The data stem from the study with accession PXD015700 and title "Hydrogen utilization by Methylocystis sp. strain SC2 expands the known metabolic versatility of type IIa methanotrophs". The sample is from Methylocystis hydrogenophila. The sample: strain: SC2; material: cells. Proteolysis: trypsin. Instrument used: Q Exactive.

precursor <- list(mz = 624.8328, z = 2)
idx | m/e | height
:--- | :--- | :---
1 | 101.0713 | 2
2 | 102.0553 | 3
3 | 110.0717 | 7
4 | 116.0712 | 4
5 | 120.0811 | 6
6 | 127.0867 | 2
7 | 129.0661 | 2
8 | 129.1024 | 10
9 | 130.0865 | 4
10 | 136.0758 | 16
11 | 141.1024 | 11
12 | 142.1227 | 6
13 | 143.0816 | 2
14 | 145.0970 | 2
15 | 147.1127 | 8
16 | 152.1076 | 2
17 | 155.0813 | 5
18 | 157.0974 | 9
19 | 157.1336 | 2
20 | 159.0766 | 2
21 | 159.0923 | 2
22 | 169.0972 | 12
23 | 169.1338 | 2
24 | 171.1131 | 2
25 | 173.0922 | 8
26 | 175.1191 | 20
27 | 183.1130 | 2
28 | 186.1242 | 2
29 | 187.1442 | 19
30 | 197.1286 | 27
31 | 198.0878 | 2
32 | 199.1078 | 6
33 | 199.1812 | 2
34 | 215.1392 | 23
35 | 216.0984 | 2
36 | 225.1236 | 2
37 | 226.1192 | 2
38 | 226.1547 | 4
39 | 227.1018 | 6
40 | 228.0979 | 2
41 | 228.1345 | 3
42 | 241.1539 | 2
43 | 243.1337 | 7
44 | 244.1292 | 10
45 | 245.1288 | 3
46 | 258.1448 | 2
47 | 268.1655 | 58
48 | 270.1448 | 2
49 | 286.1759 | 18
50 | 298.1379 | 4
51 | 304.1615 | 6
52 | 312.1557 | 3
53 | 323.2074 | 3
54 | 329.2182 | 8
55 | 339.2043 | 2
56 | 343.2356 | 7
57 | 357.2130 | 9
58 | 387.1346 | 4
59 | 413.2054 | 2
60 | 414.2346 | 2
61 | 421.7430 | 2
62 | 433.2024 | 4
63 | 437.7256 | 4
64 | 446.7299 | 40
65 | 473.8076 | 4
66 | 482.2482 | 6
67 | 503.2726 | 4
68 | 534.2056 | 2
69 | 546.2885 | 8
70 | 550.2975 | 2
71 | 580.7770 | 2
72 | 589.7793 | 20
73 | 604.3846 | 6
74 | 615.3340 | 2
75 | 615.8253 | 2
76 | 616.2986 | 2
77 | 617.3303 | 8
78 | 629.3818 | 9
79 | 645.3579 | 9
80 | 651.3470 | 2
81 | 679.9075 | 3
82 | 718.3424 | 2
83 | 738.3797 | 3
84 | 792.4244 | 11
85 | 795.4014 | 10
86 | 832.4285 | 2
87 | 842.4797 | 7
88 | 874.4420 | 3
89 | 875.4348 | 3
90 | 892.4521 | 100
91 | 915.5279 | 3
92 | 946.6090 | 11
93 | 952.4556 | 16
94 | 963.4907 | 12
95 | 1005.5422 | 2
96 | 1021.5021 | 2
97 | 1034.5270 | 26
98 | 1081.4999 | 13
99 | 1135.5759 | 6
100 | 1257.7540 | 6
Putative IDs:
- ITAAPGSTFIDR	high, 99%
Modifications: none; Calculated mass: 1247.6510 Da; Order taken from the database: F9-D11
Ion assignments: y8 (892.4521), b3-18 (268.1655), y8^2 (446.7299), b2-18 (197.1286), y10 (1034.5270), b2 (215.1392), y1 (175.1191), a2 (187.1442), b3 (286.1759), y9 (963.4907), internal TAA (244.1292), y7 (795.4014), b4 (357.2130), a4 (329.2182), internal TA (173.0922), y11 (1135.5759), y9^2 (482.2482), Imm-F (120.0811), internal PG (155.0813), y8-18^2 (437.7256), y6 (738.3797), y8-18 (874.4420), internal PG-28 (127.0867), y4 (550.2975), internal APG (226.1192), internal AA (143.0816), b4-18 (339.2043), y5 (651.3470), internal TA-28 (145.0970), precursor-18^2 (615.8253)
Apparently also in the isolation window: APEC(+57.02)FVIEER, 2+, precursor 625.30. Ions: b2 (169.0972), b3 (298.1379), y2 (304.1615), y3 (433.2024), y4 (546.2885), y5 (645.3579), y6 (792.4244), y7 (952.4556), y8 (1081.4999)